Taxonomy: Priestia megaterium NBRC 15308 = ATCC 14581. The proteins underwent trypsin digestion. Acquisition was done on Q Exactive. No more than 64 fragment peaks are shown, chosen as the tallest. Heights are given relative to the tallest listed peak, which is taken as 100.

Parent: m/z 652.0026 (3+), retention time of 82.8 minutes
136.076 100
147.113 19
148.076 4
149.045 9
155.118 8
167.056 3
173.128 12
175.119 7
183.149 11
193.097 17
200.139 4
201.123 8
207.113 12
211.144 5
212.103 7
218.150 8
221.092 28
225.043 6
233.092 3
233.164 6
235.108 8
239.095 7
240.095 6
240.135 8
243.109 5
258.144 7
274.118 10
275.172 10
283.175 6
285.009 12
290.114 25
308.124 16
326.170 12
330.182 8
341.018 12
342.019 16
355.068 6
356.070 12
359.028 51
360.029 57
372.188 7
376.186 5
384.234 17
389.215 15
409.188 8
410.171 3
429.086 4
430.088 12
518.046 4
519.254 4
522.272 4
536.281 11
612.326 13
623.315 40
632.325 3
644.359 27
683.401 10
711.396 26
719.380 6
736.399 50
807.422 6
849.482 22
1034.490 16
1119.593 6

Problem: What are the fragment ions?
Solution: 147.11 = y1 | 218.15 = y2 | 644.36 = y6 | 807.42 = y7 | 384.23 = b3 | 612.33 = b5 | 711.40 = b6 | 1034.49 = b9 | 200.14 = y2-H2O | 201.12 = y2-NH3 | 683.40 = a6 | 326.17 = int(PID) | 136.08 = immonium Y

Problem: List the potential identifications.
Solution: RLNPMVYCGLYPIDTAK (prob. 99%)